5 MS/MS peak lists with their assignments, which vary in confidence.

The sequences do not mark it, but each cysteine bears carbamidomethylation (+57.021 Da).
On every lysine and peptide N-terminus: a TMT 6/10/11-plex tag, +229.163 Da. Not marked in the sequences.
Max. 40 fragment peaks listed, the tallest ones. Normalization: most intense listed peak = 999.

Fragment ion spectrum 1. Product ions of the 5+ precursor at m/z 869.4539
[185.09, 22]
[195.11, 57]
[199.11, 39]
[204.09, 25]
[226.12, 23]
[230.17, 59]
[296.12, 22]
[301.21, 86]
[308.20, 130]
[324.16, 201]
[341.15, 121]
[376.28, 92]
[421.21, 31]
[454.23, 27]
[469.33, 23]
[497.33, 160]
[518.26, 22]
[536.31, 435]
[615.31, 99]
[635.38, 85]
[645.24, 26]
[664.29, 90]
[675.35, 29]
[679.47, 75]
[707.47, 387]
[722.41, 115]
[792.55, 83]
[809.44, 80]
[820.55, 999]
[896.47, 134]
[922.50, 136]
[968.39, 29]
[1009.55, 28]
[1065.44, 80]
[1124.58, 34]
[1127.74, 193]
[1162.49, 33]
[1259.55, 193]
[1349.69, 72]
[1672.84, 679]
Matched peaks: 185.09: internal SP, 195.11: internal PP, 199.11: internal PT, 226.12: internal PQ, 230.17: whole tag, 301.21: b1, 308.20: internal LPP, 324.16: internal PPE, 341.15: internal PQD, 376.28: y1, 421.21: internal PPPE, 454.23: internal PQDL, 469.33: a3, 497.33: b3, 518.26: internal PPPPE, 536.31: y2, 615.31: internal PPPPPE, 635.38: y3, 645.24: internal PESSED, 664.29: internal PPEPQD, 675.35: y10++, 679.47: a5, 707.47: b5, 722.41: y4, 792.55: a6, 809.44: y5, 820.55: b6, 896.47: y6, 1009.55: y7, 1124.58: y8, 1127.74: b9, 1349.69: y10, 1672.84: y13
Suggested sequence: APVPLLPPLPPPPPEPESSEDPTSPPEPQDLSSSVCK (prob. 90%)
Monoisotopic mass: 4342.2336 Da | Bond coverage: 15 of 36 | Protein match: Methyl-CpG-binding protein 2 (MECP2, P51608) | Organism: Homo sapiens

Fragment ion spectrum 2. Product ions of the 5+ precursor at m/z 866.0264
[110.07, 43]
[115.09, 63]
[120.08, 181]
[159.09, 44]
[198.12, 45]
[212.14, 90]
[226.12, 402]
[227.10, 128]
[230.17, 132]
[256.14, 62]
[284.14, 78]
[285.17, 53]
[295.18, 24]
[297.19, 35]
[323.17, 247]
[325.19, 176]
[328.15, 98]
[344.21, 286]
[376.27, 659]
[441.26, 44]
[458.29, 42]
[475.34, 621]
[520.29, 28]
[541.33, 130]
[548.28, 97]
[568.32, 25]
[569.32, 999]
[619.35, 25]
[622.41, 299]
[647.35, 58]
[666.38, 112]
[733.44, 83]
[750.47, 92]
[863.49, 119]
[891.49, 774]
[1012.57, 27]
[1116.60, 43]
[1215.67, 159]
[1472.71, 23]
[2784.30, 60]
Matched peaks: 110.07: imm H, 120.08: imm F, 159.09: imm W, 198.12: internal PQ-CO, 226.12: internal PQ, 227.10: internal PE, 230.17: whole tag, 256.14: internal PW-CO, 284.14: internal PW, 323.17: internal PQP, 325.19: internal PQV, 328.15: internal PET, 344.21: b1, 376.27: y1, 441.26: b2, 475.34: y2, 541.33: a3, 548.28: internal PQPPQ, 569.32: b3, 622.41: y3, 647.35: internal PPQPQV, 666.38: b4, 733.44: y4-NH3, 750.47: y4, 863.49: a6, 891.49: b6, 1012.57: y6, 1116.60: b8, 1215.67: b9, 1472.71: y10, 2784.30: y22
Suggested sequence: NPQPPQPQVPETPWADEGGSVYHLTDEDFDQFVK (prob. 90%)
Monoisotopic mass: 4325.0959 Da | Bond coverage: 14 of 33 | Protein match: Protein disulfide-isomerase A5 (PDIA5, Q14554) | Organism: Homo sapiens

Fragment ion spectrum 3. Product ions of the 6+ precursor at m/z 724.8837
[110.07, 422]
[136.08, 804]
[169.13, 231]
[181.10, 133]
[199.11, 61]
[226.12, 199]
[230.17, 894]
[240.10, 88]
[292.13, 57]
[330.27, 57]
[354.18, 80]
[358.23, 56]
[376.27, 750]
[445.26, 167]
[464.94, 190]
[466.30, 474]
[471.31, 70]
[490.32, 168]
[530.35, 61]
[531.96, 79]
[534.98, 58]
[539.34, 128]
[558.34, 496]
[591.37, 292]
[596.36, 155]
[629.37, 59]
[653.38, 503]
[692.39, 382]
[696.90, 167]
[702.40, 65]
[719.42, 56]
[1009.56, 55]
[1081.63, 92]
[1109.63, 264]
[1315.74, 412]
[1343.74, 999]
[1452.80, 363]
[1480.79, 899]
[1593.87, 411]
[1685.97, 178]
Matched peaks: 110.07: imm H, 136.08: imm Y, 181.10: internal PT-H2O, 199.11: internal PT, 226.12: internal QP, 230.17: whole tag, 292.13: internal YQ, 354.18: internal QQP, 376.27: y1, 466.30: b2-NH3, 531.96: b11+++, 539.34: y2, 596.36: y3, 653.38: y4, 1081.63: a7, 1109.63: b7, 1315.74: a9, 1343.74: b9, 1452.80: a10, 1480.79: b10, 1593.87: b11
Suggested sequence: RPLEQQQPHHIPTSAPVYQQPQQQPVAQSYGGYK (prob. 60%)

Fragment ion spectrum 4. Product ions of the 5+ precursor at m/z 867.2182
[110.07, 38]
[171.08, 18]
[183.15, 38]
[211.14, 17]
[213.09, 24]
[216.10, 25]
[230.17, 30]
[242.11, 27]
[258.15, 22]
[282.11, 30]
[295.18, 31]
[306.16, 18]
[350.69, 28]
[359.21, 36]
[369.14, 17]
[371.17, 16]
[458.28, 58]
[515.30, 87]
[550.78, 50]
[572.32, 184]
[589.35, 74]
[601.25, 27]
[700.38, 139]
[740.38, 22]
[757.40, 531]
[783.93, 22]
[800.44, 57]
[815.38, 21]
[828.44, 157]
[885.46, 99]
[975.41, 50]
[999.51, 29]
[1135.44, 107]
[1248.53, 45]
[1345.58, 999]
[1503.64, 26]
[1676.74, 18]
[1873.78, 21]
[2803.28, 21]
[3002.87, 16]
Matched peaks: 110.07: imm H, 183.15: internal LP-CO, 211.14: internal LP, 213.09: internal PD, 216.10: internal NT, 230.17: whole tag, 306.16: internal HPA, 359.21: b1, 371.17: internal PLC, 458.28: b2, 515.30: b3, 572.32: b4, 601.25: y4, 700.38: b5, 740.38: b6-NH3, 757.40: b6, 800.44: a7, 815.38: y6, 828.44: b7, 885.46: b8, 975.41: y7, 999.51: b9, 1135.44: y8, 1248.53: y9, 1345.58: y10, 1503.64: y12
Suggested sequence: EVGGQGAGNTGGLEPVHPASLPDSSLATSAPLCCTLCHER (prob. 90%)
Monoisotopic mass: 4331.0572 Da | Bond coverage: 16 of 39 | Protein match: Interferon regulatory factor 2-binding protein 2 (IRF2BP2, Q7Z5L9) | Organism: Homo sapiens

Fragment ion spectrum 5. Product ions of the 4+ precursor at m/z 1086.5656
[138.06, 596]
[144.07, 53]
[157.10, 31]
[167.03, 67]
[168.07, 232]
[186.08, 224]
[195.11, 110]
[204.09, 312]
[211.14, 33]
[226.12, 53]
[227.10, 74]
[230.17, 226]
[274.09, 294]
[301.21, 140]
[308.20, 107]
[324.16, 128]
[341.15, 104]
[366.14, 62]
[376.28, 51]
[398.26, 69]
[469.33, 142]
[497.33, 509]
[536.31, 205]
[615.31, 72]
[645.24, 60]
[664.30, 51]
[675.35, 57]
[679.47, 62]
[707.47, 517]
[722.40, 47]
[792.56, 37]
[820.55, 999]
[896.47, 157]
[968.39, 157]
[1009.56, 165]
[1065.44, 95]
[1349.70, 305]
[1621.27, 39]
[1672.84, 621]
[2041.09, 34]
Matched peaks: 195.11: internal PP, 211.14: internal PL, 226.12: internal PQ, 227.10: internal PE, 230.17: whole tag, 301.21: b1, 308.20: internal LPP, 324.16: internal PPE, 341.15: internal PQD, 376.28: y1, 398.26: b2, 469.33: a3, 497.33: b3, 536.31: y2, 615.31: internal PPPPPE, 645.24: internal PESSED, 664.30: internal PPEPQD, 675.35: y10++, 679.47: a5, 707.47: b5, 722.40: y4, 792.56: a6, 820.55: b6, 896.47: y6, 1009.56: y7, 1349.70: y10, 1672.84: y13
Suggested sequence: APVPLLPPLPPPPPEPESSEDPTSPPEPQDLSSSVCK (prob. 90%)
Monoisotopic mass: 4342.2336 Da | Bond coverage: 12 of 36 | Protein match: Methyl-CpG-binding protein 2 (MECP2, P51608) | Organism: Homo sapiens

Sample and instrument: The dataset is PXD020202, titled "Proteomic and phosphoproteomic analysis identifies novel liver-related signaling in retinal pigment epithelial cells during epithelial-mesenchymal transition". Origin (species): Homo sapiens. Digested with trypsin. The instrument in this experiment was Q Exactive. Fragments with a clear isotope pattern were recalculated as singly charged ions.